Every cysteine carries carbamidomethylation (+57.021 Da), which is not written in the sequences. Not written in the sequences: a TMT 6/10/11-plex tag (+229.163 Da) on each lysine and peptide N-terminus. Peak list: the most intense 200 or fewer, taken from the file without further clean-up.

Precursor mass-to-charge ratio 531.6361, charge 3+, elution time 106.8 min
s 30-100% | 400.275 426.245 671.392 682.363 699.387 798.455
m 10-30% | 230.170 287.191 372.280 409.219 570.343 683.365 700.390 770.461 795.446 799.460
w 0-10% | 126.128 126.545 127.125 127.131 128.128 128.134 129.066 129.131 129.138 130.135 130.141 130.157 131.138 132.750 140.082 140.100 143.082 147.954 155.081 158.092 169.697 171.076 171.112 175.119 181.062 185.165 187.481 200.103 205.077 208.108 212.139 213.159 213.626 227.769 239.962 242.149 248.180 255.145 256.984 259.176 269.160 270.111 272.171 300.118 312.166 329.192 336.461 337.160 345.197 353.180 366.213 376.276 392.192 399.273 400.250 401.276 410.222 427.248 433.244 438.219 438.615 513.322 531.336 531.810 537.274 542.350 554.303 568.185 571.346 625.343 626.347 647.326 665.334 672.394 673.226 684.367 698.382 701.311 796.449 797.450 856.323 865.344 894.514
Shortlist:
1. GLP[Oxidation]GEVLGAQPGPR	90%
Error: -1.3 ppm
Matched intensity: 91%
Organism: Homo sapiens
Observed mass: 1591.886 Da
Explained peaks: 175.12 = y1; 272.17 = y2; 329.19 = y3; 426.25 = y4; 213.63 = y4++; 554.30 = y5; 625.34 = y6; 682.36 = y7; 795.45 = y8; 894.51 = y9; 287.19 = b1; 400.28 = b2; 513.32 = b3; 570.34 = b4; 699.39 = b5; 798.46 = b6; 158.09 = y1-NH3; 255.15 = y2-NH3; 312.17 = y3-NH3; 409.22 = y4-NH3; 537.27 = y5-NH3; 665.33 = y7-NH3; 372.28 = a2; 542.35 = a4; 671.39 = a5; 770.46 = a6; 129.07 = internal-GA; 143.08 = internal-P[Oxidation]G-CO; 155.08 = internal-PG; 171.08 = internal-P[Oxidation]G; 171.11 = internal-LG; 185.17 = internal-VL-CO; 200.10 = internal-AQ; 213.16 = internal-VL; 242.15 = internal-LGA; 300.12 = internal-P[Oxidation]GE; 230.17 = cleaved tag; 126.13 = reporter ion; 127.13 = reporter ion; 127.13 = reporter ion; 128.13 = reporter ion; 128.13 = reporter ion; 129.13 = reporter ion; 129.14 = reporter ion; 130.14 = reporter ion; 130.14 = reporter ion; 131.14 = reporter ion; 401.28 = b2 isotope; 410.22 = y4-NH3 isotope; 427.25 = y4 isotope; 571.35 = b4 isotope; 626.35 = y6 isotope; 672.39 = a5 isotope; 683.37 = y7 isotope; 684.37 = y7 2nd isotope; 700.39 = b5 isotope; 796.45 = y8 isotope; 797.45 = y8 2nd isotope; 799.46 = b6 isotope

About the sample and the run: The sample was sourced from Homo sapiens. Experimental condition: material: lung tissue; clinical group: never-smoker lung adenocarcinoma without EGFR or ALK alteration; extract: tryptic peptides, high-pH reversed-phase fraction, global proteome; fraction: 12. Protein cleavage by trypsin. The spectra come from Q Exactive, and fragmentation was by HCD.